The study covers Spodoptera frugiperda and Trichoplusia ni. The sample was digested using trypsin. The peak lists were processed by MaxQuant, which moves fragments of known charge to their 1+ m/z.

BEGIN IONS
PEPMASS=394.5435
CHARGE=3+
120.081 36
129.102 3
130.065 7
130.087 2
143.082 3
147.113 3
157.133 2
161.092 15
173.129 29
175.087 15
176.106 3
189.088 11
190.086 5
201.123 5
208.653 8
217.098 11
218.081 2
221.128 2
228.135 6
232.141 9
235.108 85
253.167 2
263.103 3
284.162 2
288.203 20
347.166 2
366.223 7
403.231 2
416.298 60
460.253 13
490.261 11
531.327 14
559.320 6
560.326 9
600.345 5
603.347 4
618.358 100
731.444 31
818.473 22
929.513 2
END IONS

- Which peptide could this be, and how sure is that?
  1) DFTSISDLRK (confident)

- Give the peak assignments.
  * 120.081 = imm F
* 129.102 = y1-H2O
* 130.087 = y1-NH3
* 147.113 = y1
* 161.092 = int(TS-CO)
* 173.129 = int(SI-CO)
* 189.088 = int(TS)
* 201.123 = int(SI)
* 208.653 = y3 2+
* 235.108 = a2
* 263.103 = b2
* 366.223 = y6 2+
* 416.298 = y3
* 531.327 = y4
* 600.345 = y5-H2O
* 618.358 = y5
* 731.444 = y6
* 818.473 = y7

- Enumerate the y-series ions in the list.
  y1, y3, y4, y5, y6 and y7.

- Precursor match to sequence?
  From the calculated m/z, 394.5435, an error of -0.1 ppm follows.

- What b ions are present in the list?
  b2.